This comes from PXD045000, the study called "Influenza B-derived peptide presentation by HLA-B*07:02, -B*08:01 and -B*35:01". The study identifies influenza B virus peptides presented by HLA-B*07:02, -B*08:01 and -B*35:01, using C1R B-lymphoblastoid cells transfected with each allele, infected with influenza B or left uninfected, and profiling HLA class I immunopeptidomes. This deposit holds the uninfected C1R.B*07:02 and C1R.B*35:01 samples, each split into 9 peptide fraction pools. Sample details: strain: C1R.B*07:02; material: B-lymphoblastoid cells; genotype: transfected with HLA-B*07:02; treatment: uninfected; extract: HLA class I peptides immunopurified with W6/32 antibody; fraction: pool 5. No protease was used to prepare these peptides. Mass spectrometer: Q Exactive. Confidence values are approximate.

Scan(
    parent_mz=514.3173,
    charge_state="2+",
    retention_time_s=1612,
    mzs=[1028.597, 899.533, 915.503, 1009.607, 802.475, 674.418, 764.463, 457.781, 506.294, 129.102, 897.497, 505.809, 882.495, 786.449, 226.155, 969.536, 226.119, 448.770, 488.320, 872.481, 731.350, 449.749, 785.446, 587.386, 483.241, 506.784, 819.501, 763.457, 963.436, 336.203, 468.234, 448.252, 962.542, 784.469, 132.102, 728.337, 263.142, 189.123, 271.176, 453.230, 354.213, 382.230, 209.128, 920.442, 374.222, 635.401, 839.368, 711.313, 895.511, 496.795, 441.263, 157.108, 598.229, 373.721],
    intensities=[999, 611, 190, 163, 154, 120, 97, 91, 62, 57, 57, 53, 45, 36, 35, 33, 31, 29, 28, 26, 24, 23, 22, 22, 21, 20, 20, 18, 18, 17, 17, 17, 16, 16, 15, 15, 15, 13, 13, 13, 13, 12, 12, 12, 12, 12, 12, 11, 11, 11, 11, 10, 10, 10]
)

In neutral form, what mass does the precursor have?
1026.620 Da, calculated as (m/z − 1.00728) × 2.

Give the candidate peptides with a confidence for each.
KPQSVTVRL (prob. 99%)

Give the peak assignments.
132.102: y1
209.128: b2-NH3
226.155: b2
271.176: y2-NH3
336.203: b3-H2O
354.213: b3
441.263: y8-H2O²⁺
448.770: b8²⁺
488.320: y4
587.386: y5
674.418: y6
784.469: y7-H2O
785.446: y7-NH3
802.475: y7
882.495: y8-NH3
899.533: y8